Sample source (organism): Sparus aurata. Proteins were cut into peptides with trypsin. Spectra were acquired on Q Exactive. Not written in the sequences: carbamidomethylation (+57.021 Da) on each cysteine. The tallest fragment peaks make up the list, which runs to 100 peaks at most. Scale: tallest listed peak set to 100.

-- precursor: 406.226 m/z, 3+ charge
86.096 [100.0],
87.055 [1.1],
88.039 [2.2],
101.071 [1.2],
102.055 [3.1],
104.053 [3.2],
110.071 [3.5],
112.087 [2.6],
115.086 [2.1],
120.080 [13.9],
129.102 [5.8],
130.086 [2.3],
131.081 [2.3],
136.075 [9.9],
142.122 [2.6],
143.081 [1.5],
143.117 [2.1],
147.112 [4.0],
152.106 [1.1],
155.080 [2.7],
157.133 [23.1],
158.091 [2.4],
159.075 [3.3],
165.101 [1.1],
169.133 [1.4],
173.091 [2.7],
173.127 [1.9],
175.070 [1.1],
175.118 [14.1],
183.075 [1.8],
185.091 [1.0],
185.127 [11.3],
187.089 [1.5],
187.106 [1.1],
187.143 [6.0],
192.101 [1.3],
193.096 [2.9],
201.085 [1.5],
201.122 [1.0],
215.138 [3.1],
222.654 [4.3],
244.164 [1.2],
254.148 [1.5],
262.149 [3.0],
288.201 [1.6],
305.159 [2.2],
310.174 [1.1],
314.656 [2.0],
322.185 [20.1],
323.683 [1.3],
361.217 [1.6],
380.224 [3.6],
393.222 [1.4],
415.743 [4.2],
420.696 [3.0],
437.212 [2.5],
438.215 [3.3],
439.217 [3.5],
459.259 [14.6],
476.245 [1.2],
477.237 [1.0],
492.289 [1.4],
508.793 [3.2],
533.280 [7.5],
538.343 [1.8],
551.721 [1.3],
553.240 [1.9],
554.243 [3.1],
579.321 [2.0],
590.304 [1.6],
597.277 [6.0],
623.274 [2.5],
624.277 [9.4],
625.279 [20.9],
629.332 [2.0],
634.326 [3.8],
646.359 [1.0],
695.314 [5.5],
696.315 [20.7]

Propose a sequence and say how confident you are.
EAVSAISDIRR (confident, 99%)

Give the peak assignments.
y_1 +R 175.12 | y_3^2+ +IR 222.65 | y_5 +SD 646.36 | y_5^2+ 323.68 | y_6^2+ +I 380.22 | y_7^2+ +A 415.74 | y_8^2+ +S 459.26 | y_9^2+ +V 508.79 | b_2 +EA 201.09 | y_1-NH3 158.09 | y_5-NH3 629.33 | b_2-H2O 183.08 | a_1 102.06 | a_2 173.09 | imm(L/I) 86.10 | imm(D) 88.04 | imm(R-NH3) 112.09

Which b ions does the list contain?
b2.

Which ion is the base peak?
At m/z 86.096: imm(L/I), corresponding to the immonium ion of leucine or isoleucine.

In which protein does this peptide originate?
ADP-dependent glucokinase (ADPGK, A0A671WY91), residues 279 to 289.